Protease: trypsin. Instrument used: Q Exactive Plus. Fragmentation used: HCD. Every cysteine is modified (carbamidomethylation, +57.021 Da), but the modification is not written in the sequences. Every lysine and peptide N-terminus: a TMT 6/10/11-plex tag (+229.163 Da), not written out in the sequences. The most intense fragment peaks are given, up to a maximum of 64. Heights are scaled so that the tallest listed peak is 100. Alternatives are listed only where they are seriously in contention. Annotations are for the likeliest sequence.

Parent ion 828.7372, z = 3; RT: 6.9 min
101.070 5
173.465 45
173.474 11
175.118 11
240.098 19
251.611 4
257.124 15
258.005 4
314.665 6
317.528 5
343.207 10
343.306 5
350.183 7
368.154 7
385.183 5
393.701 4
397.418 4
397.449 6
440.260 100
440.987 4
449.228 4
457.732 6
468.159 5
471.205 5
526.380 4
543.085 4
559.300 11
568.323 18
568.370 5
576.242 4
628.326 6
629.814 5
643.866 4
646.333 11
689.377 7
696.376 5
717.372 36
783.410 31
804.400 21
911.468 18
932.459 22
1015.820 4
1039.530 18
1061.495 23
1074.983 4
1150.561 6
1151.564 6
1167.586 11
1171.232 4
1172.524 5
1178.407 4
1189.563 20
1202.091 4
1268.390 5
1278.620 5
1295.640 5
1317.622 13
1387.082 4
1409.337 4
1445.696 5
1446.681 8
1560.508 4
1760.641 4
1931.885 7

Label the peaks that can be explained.
175.118 y1 +R
343.207 y3 +PA
440.260 y4 +P
568.323 y5 +Q
696.376 y6 +Q
783.410 y7 +S
911.468 y8 +Q
1039.530 y9 +Q
1167.586 y10 +Q
1295.640 y11 +Q
559.300 b4
646.333 b5 +S
717.372 b6 +A
804.400 b7 +S
932.459 b8 +Q
1061.495 b9 +E
1189.563 b10 +Q
1317.622 b11 +Q
1150.561 y10-NH3
1278.620 y11-NH3
628.326 b5-H2O
1172.524 b10-NH3
689.377 a6
257.124 int. QQ
385.183 int. QQQ
101.070 Q immonium
1151.564 y10-NH3 isotope

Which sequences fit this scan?
AGSNSASQEQQQQQSQQPPAR (confident, 99%)

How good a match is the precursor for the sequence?
The expected m/z is 828.7390, making the error -2.2 ppm.